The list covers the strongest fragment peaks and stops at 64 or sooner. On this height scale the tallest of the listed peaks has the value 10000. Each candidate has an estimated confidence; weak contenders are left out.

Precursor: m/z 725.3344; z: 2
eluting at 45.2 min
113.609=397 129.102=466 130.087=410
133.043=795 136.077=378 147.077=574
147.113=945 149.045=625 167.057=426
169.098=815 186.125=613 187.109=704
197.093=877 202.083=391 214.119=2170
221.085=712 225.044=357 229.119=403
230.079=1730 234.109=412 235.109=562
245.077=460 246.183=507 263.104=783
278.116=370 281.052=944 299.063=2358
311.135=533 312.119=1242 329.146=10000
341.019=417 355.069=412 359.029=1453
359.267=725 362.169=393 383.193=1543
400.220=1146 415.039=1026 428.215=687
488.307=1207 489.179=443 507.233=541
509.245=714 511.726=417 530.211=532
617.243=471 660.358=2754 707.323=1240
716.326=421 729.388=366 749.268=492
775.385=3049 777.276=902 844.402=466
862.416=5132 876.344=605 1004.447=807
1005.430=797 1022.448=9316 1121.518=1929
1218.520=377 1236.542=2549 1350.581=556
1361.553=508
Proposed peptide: VNDVC[Carbamidomethyl]SN[Deamidated]GDELVK
Chance of being right: 0.99
Not ruled out: -
Elemental formula: C58H96N16O25S; Calculated monoisotopic mass: 1448.6453 Da; Precursor error: +6.2 ppm; Protein: Spectrin alpha chain, non-erythrocytic 1 (sptan1, A0A8M9PQF2); Protein positions: 1934-1946; Precursor neutral mass: 1448.654 Da
Fragment annotation:
129.102  y1-H2O
130.087  y1-NH3
133.043  imm(C(cam))
147.113  y1
186.125  a2
197.093  b2-NH3
202.083  internal ND-CO
214.119  b2
230.079  internal ND
245.077  internal DE
246.183  y2
311.135  b3-H2O
312.119  b3-NH3
329.146  b3
359.267  y3
400.220  a4
428.215  b4
488.307  y4
489.179  internal NDVC[Carbamidomethyl]
511.726  y9 2+
660.358  y6
716.326  precursor-H2O 2+
775.385  y7
844.402  y8-H2O
862.416  y8
1005.430  y9-NH3
1022.448  y9
1121.518  y10
1236.542  y11
1350.581  y12

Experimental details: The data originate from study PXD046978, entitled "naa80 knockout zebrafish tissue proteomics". Source organism: Danio rerio. Sample details: material: gut; genotype: wild type. Cleaved with trypsin. Instrument and fragmentation method: Orbitrap Exploris 480, HCD.